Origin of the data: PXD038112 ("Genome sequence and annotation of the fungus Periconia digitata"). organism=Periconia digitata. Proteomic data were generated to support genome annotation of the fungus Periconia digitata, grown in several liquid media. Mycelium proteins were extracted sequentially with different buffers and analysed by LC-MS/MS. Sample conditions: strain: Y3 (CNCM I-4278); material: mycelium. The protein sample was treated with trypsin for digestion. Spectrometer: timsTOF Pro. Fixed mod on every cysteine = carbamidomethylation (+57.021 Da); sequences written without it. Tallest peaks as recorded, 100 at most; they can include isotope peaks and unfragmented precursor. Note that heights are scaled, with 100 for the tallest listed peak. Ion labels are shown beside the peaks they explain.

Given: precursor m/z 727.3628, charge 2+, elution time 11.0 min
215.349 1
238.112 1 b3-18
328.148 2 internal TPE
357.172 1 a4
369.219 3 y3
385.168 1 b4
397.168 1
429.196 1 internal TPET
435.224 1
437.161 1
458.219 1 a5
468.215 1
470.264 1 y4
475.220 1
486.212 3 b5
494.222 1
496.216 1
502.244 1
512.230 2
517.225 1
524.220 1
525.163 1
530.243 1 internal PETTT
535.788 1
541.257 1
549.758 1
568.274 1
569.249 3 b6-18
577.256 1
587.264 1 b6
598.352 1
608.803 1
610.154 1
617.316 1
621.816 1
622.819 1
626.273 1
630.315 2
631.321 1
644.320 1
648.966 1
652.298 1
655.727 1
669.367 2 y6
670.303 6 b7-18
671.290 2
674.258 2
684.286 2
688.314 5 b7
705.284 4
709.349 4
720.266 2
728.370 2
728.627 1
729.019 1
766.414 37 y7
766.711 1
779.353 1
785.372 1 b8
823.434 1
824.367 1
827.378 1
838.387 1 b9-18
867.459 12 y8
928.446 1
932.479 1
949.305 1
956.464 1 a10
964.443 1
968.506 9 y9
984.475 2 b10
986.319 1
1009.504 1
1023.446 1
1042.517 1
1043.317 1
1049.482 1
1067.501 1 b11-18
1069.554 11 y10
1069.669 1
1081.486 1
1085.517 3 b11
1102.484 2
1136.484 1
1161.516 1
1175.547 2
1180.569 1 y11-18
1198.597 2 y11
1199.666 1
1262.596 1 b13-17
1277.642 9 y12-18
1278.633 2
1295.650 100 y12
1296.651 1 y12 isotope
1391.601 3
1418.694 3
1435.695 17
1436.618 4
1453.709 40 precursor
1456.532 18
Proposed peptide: GTPETTTPAQTPPR
Posterior probability: 0.99
Not ruled out: none
Mods: none | Intensity explained: 70% | Taxon: Periconia digitata | Precursor neutral mass: 1452.711 Da